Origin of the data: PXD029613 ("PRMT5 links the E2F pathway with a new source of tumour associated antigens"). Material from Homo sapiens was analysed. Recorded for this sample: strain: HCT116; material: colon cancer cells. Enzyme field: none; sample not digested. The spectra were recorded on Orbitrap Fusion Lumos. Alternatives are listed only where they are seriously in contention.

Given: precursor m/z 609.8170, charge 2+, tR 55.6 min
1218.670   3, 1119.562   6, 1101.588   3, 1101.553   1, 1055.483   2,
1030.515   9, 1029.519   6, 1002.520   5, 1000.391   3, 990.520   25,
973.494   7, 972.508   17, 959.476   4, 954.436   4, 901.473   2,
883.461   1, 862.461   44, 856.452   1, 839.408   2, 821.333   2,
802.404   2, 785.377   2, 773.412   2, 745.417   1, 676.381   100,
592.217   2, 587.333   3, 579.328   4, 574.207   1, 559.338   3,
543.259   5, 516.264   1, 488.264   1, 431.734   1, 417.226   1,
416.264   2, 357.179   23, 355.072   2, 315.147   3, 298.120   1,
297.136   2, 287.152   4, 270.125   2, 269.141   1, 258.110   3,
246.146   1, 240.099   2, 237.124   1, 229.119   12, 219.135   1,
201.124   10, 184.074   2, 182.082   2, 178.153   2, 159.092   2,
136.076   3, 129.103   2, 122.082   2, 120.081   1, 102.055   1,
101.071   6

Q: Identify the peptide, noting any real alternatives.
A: VEQWPYRAVA
Probability correct: 0.99

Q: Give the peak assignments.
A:
  416.264 y4+
  579.328 y5+
  676.381 y6+
  862.461 y7+
  431.734 y7++
  990.520 y8+
  1119.562 y9+
  229.119 b2+
  357.179 b3+
  543.259 b4+
  959.476 b7+
  1030.515 b8+
  973.494 y8-NH3+
  1101.553 y9-H2O+
  201.124 a2+
  1002.520 a8+
  240.099 EQ-H2O internal
  258.110 EQ internal
  287.152 QW-CO internal
  315.147 QW internal
  417.226 PYR internal
  488.264 PYRA internal
  587.333 PYRAV internal
  101.071 imm Q
  102.055 imm E
  136.076 imm Y
  159.092 imm W